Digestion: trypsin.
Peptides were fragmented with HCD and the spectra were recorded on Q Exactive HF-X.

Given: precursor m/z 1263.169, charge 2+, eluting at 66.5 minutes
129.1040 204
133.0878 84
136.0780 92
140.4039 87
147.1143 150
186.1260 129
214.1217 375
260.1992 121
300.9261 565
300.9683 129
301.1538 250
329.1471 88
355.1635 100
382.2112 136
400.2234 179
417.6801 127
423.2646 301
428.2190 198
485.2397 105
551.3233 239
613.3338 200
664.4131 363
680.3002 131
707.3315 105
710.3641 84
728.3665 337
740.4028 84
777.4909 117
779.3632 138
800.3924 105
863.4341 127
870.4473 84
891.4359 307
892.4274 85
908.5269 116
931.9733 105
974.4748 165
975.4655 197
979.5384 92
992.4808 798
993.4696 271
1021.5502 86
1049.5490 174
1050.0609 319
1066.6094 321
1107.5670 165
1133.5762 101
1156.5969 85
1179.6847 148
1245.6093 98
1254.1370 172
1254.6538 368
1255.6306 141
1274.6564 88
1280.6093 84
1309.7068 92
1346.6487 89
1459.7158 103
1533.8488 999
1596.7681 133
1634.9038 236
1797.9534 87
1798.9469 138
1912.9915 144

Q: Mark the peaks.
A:
mz,ion
129.10,y1-H2O+
136.08,immonium Y
147.11,y1+
186.13,a2+
214.12,b2+
260.20,y2+
301.15,int. DGK
329.15,int. NVD
355.16,int. PQE
400.22,a4+
423.26,y3+
428.22,b4+
485.24,b5+
551.32,y4+
613.33,b6+
664.41,y5+
710.36,b7-H2O+
728.37,b7+
777.49,y6+
800.39,b15-H2O++
863.43,a8+
891.44,b8+
908.53,y7+
974.47,b9-H2O+
975.47,b9-NH3+
992.48,b9+
1049.55,y18++
1066.61,y9+
1133.58,b20++
1156.60,y20++
1179.68,y10+
1254.14,precursor-H2O++
1254.65,precursor-NH3++
1346.65,b12+
1459.72,b13+
1533.85,y13+
1634.90,y14+
1797.95,y15+
1798.95,y15+ isotope
1912.99,y16+

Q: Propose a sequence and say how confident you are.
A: VNVDGKDYTPQEISAMILQYIK
Confidence: very high

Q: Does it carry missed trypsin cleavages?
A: 1, namely after K6.